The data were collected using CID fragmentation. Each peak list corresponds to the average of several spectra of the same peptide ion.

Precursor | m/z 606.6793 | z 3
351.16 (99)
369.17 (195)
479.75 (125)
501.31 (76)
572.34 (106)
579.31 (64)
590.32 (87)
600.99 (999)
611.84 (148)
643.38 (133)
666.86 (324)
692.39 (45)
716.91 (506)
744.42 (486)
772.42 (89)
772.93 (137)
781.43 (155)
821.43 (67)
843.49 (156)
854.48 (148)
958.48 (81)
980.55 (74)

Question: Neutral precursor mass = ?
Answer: (m/z − 1.00728) × 3 = 1817.016 Da.

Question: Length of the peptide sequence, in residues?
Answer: 16 amino acid residues.

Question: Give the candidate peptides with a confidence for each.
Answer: QKEPILEHVTAALVNR [0.99]

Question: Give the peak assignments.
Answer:
* 600.99 = precursor-NH3+++
* 716.91 = y(13)++
* 744.42 = y(7)
* 369.17 = b(3)-NH3
* 843.49 = y(8)
* 781.43 = y(14)++
* 611.84 = y(11)++
* 772.93 = y(14)-H2O++ isotope
* 643.38 = y(6)
* 479.75 = b(8)-NH3++
* 572.34 = y(5)
* 772.42 = y(14)-H2O++
* 590.32 = int(PILEH)
* 958.48 = b(8)-NH3
* 501.31 = y(4)
* 980.55 = y(9)
* 821.43 = b(7)-NH3
* 579.31 = b(5)-NH3
* 692.39 = b(6)-NH3

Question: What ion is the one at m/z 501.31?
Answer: The peak at m/z 501.31 is the ion y(4), which here means the last 4 residues (LVNR), charge 1+.

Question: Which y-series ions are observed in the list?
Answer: y4, y5, y6, y7, y8, y9, y11, y13 and y14.

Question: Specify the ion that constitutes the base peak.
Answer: The identity of the m/z 600.99 peak is precursor-NH3+++: the whole peptide after loss of ammonia.